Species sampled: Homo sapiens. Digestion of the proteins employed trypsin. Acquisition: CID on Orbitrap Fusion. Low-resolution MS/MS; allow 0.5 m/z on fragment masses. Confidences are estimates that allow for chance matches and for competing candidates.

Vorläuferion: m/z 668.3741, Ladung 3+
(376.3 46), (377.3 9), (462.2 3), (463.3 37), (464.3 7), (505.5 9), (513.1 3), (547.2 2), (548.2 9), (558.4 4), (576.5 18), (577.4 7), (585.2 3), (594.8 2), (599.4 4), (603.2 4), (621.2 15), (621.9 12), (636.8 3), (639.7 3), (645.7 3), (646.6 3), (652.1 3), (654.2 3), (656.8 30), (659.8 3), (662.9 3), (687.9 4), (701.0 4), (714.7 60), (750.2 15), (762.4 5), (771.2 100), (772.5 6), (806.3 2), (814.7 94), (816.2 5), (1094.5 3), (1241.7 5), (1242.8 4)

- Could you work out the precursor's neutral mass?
  2002.100 Da. Working: subtract the proton mass 1.00728 from the m/z, then multiply by 3.

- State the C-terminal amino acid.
  Lysine, written K.

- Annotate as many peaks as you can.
  376.3 -> y1 | 463.3 -> y2 | 576.5 -> y3 | 464.3 -> b2 | 1094.5 -> b8 | 548.2 -> b8 2+ | 1241.7 -> b9 | 621.2 -> b9 2+ | 714.7 -> b10 2+ | 771.2 -> b11 2+ | 814.7 -> b12 2+ | 558.4 -> y3-H2O | 577.4 -> y3 isotope | 1242.8 -> b9 isotope

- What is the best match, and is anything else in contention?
  [TMT6plex]-FSEPVYAAFWLSK[TMT6plex]
Est. probability: 99%
Not ruled out: none

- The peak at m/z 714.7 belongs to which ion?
  m/z 714.7 is labelled b10 2+, which refers to the first 10 residues (FSEPVYAAFW), charge 2+.

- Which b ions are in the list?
  b2, b8, b9, b10, b11 and b12.

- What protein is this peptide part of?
  Tripartite motif-containing protein 16-like protein (TRIM16L, Q309B1), residues 310 to 322 (shared; other genes: 1).

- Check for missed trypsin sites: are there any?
  Missed cleavages: none.